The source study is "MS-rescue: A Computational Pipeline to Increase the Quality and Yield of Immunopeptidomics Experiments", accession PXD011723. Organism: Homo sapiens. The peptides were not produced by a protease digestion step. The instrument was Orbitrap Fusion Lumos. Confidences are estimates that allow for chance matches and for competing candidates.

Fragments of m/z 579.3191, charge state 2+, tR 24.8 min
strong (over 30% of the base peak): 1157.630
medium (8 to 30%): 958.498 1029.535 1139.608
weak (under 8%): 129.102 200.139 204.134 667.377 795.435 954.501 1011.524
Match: KAYGASKTFGK [confident]
Bond coverage: 6 of 10 | Species: Homo sapiens | Neutral mass: 1156.624 Da
Identified fragments: y2 (204.13) | y6 (667.38) | y8 (795.44) | y9 (958.50) | y10 (1029.54) | b2 (200.14) | b9 (954.50) | b10 (1011.52) | y1-18 (129.10) | p (1157.63)